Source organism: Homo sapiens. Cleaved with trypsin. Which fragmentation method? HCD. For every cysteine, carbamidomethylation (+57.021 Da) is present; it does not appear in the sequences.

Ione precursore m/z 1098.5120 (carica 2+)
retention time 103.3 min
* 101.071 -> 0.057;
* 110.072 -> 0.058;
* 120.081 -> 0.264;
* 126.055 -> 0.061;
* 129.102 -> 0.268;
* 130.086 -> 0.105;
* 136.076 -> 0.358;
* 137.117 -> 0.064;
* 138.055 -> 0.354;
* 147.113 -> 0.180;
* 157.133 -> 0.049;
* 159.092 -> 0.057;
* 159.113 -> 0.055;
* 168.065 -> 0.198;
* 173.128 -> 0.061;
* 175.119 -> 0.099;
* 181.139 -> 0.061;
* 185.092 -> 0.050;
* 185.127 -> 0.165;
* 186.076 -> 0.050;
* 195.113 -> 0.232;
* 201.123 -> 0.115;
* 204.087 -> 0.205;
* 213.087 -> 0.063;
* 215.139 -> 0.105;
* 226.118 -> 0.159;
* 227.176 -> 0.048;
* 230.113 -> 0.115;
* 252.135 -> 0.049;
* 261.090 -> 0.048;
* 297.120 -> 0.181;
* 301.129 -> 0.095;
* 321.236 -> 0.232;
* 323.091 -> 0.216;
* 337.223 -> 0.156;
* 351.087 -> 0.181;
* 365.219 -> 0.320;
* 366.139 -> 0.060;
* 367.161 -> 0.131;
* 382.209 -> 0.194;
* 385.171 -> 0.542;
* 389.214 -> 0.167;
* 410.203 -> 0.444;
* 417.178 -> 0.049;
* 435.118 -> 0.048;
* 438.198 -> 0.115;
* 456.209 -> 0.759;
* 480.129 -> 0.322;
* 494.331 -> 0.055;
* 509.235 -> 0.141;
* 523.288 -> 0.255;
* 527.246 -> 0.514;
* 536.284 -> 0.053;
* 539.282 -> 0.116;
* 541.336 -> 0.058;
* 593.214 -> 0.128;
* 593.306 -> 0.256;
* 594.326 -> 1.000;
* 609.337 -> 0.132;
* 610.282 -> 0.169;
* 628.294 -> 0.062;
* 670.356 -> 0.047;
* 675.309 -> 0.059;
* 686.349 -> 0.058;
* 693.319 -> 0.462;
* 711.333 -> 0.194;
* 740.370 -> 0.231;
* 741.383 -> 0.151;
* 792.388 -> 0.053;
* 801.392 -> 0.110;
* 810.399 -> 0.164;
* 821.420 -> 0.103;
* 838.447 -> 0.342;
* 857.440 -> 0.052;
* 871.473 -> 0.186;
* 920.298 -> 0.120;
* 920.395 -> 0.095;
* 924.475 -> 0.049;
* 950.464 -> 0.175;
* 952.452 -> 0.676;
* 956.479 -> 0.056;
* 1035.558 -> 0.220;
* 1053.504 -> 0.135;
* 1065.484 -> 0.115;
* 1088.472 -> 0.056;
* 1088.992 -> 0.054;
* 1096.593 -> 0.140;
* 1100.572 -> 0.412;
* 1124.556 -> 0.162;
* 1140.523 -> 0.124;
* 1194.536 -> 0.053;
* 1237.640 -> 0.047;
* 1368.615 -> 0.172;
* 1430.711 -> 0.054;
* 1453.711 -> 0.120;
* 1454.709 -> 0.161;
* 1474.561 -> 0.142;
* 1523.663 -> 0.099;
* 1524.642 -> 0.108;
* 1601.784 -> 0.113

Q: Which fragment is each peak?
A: 101.071 = Q immonium, 120.081 = F immonium, 129.102 = y1-H2O, 130.086 = y1-NH3, 147.113 = y1, 185.127 = a2, 195.113 = b2-H2O, 252.135 = b3-H2O, 367.161 = b4-H2O, 385.171 = b4, 389.214 = y4, 417.178 = internal-PDFG, 438.198 = b5-H2O, 456.209 = b5, 509.235 = b6-H2O, 527.246 = b6, 536.284 = y5, 593.306 = y6, 610.282 = b7-H2O, 628.294 = b7, 711.333 = b8-H2O, 740.370 = y7, 810.399 = b9-H2O, 952.452 = y9, 1053.504 = y10, 1140.523 = y11, 1368.615 = y13

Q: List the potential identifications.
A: (+42.01)-IGGDAATTVNNSTPDFGFGGQK
Reliability: 0.99

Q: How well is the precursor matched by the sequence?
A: The error is -1.7 ppm relative to the theoretical m/z of 1098.5138.